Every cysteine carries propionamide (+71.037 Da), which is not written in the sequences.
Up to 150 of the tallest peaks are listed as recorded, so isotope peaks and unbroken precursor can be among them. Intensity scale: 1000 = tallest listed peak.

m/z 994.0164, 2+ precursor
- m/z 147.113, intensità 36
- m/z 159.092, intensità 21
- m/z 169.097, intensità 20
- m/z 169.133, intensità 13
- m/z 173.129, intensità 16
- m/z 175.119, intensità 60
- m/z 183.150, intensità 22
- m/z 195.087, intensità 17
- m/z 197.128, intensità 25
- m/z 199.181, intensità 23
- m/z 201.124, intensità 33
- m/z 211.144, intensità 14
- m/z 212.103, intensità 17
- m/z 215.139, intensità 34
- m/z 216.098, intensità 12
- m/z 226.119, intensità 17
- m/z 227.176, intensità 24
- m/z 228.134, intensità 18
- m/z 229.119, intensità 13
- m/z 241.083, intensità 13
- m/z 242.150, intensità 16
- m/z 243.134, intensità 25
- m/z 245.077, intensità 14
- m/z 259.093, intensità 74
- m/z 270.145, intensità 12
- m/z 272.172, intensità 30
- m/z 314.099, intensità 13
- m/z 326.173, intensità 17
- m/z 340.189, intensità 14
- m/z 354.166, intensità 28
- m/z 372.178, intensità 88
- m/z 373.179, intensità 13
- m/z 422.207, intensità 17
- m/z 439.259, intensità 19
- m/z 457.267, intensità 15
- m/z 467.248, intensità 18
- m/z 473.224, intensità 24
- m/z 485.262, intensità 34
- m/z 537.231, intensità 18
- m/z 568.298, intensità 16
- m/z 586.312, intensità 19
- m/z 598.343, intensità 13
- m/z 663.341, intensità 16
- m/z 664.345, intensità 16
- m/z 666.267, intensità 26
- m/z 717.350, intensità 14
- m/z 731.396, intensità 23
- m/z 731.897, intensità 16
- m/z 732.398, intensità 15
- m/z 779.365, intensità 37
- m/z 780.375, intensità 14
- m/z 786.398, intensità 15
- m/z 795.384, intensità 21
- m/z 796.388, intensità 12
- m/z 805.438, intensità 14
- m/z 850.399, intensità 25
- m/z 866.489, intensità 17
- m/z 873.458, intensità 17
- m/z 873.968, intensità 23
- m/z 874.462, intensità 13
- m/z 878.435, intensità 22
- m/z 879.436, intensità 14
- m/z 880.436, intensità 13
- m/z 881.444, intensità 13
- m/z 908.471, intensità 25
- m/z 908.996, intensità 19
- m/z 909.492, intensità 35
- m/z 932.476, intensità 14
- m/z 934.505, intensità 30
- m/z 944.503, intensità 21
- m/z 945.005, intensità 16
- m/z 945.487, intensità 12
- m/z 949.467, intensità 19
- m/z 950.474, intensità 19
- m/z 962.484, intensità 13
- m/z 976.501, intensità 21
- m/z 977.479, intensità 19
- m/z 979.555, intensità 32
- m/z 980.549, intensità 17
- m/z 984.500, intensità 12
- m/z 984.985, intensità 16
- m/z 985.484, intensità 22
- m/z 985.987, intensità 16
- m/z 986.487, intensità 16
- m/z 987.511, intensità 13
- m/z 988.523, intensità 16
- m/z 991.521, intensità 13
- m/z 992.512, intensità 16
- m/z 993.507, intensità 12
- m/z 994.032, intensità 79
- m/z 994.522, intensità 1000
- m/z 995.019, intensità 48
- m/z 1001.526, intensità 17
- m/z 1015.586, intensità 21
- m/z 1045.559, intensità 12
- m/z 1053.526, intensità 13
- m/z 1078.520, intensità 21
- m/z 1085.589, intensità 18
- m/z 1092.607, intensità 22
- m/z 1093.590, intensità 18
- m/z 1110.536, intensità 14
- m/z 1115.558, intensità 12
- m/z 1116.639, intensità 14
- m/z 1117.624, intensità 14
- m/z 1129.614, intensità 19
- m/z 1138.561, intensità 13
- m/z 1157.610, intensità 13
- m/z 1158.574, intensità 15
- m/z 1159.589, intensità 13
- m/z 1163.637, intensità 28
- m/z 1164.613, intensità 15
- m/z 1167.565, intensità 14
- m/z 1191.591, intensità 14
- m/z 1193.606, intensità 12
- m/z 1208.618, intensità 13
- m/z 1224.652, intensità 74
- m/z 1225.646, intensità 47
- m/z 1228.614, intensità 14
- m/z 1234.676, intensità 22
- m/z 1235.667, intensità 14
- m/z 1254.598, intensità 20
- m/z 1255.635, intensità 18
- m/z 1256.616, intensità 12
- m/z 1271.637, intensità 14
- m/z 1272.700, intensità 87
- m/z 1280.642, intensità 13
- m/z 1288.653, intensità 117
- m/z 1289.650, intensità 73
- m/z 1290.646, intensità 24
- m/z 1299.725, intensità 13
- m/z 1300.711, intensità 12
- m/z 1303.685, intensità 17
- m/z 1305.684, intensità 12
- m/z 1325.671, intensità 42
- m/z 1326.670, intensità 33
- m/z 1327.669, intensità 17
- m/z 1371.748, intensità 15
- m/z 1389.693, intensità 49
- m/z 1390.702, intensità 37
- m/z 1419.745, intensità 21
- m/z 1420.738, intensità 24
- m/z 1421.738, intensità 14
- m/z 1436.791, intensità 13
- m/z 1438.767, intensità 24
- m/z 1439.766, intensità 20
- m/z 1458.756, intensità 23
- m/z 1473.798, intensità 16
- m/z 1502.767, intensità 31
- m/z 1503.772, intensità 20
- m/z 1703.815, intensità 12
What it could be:
1. EEIILTPIEVAIEDM[+15.9949]QK | high
PTMs: oxidation on M15 | Elemental formula: C87H147N19O31S | Intensity explained: 25% | Cleavages seen: 14 of 16 | Protein: Dedicator of cytokinesis protein 7 (DOCK7, Q96N67) | Taxon: Homo sapiens | Neutral mass: 1986.018 Da
Peak labels:
147.113,y1
241.083,b2-H2O
259.093,b2
340.189,int. PIE
354.166,b3-H2O
372.178,b3
373.179,b3 isotope
422.207,y3
439.259,int. PIEV
457.267,a4
467.248,b4-H2O
485.262,b4
537.231,y4
598.343,b5
666.267,y5
779.365,y6
780.375,y6 isotope
786.398,y7-CH4SO
850.399,y7
949.467,y8
950.474,y8 isotope
1078.520,y9
1191.591,y10
1224.652,y11-CH4SO
1225.646,y11-CH4SO isotope
1271.637,y11-NH3
1288.653,y11
1289.650,y11 isotope
1290.646,y11 2nd isotope
1389.693,y12
1390.702,y12 isotope
1502.767,y13
1503.772,y13 isotope

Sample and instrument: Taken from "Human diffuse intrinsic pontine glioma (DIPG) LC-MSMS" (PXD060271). The sample comes from Homo sapiens. Proteolytic enzyme: trypsin. MS instrument: Q Exactive HF | fragmentation: HCD.